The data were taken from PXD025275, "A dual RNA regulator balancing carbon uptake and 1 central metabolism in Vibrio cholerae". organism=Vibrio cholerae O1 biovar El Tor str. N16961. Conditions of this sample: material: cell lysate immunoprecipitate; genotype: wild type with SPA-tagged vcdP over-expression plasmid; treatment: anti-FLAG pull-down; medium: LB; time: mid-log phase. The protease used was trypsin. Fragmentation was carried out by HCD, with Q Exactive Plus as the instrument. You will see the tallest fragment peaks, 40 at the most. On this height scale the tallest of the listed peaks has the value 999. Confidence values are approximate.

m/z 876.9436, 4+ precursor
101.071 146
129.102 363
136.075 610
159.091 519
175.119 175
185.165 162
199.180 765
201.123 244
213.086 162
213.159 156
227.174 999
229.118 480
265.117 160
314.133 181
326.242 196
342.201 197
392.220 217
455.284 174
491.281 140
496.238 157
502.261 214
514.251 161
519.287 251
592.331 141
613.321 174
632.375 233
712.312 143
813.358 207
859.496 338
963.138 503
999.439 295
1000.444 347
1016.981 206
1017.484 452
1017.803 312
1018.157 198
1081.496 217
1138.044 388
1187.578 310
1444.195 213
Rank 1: ILVEYPDTSLVIEGHTDSTGSDTTNQVLSEKR - probable, 90%
Molecular formula: C149H242N40O57
Calculated mass: 3503.7268 Da
Error: +5.3 ppm
Backbone bonds with an ion: 12 of 31
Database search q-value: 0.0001
Protein match: Lipoprotein, putative (VC_1195, Q9KSR1)
Protein positions: 140-171
Precursor neutral mass: 3503.745 Da
Marked peaks:
101.071 immonium Q
136.075 immonium Y
175.119 y1
185.165 internal LV-CO
199.180 a2
201.123 internal SL
213.086 internal PD
213.159 internal LV
227.174 b2
229.118 internal VE
314.133 internal PDT
326.242 b3
342.201 internal LVE
455.284 b4
502.261 y4-NH3
514.251 internal PDTSL
519.287 y4
613.321 internal PDTSLV
632.375 y5
859.496 y7
963.138 y27+++
1016.981 y19++
1017.484 y28+++
1081.496 y20++
1138.044 y21++
1187.578 y22++
1444.195 y27++